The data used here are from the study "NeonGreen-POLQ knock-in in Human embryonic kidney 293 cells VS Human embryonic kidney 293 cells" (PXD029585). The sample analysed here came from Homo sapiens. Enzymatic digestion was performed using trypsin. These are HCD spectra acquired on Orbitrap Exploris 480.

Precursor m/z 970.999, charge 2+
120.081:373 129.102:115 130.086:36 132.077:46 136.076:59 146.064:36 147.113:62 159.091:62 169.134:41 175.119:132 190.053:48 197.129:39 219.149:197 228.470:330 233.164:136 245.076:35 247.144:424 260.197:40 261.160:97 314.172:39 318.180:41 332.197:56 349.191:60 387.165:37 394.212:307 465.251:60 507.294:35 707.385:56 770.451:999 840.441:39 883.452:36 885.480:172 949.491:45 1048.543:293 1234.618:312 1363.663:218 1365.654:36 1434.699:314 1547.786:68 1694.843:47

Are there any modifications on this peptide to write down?
None.

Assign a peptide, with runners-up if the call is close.
FVFIAEWYDPNASLLR
Confidence: firm, 99%

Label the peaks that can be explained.
120.081  imm. F
136.076  imm. Y
159.091  imm. W
175.119  y_1
219.149  a_2
233.164  FI-CO internal
247.144  b_2
261.160  FI internal
314.172  IAE internal
332.197  FIA internal
387.165  AEW internal
394.212  b_3
507.294  b_4
770.451  y_7
885.480  y_8
1048.543  y_9
1234.618  y_10
1363.663  y_11
1434.699  y_12
1547.786  y_13
1694.843  y_14